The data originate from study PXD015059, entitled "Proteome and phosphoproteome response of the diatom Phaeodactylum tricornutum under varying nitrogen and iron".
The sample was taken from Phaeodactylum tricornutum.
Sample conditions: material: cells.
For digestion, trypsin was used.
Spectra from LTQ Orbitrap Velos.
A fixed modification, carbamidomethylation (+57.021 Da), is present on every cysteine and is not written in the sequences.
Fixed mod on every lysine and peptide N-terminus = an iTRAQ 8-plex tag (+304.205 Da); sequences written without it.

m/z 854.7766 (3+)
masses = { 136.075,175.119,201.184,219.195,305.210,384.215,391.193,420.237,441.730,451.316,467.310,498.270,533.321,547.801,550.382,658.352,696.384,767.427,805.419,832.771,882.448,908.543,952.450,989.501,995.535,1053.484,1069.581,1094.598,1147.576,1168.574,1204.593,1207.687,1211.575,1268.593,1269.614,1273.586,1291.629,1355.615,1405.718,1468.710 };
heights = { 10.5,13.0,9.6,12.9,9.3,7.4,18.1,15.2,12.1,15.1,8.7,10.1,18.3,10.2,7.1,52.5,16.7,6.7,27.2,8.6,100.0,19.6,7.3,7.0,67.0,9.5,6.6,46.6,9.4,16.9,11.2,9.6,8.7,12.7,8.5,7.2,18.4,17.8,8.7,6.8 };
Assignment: DLYAN[Deamidated]IVLSGGTTM[Oxidation]FPGISER (0.99)
Mods: deamidation on N5 and oxidation on M14; Monoisotopic mass: 2561.2990 Da; Error: +3.5 ppm; Share of listed intensity explained: 74%; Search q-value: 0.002; Residues whose order the peaks leave open: G11-T13, P16-I18, S19-E20
Peak annotations: 136.075 is immonium Y; 175.119 is y1; 305.210 is whole tag; 391.193 is y3; 420.237 is b1; 533.321 is b2; 658.352 is y6; 696.384 is b3; 767.427 is b4; 805.419 is y7; 882.448 is b5; 952.450 is y8; 989.501 is y9-CH4SO; 995.535 is b6; 1094.598 is b7; 1147.576 is y11-CH4SO; 1204.593 is y12-CH4SO; 1207.687 is b8; 1211.575 is y11; 1268.593 is y12; 1291.629 is y13-CH4SO; 1355.615 is y13; 1468.710 is y14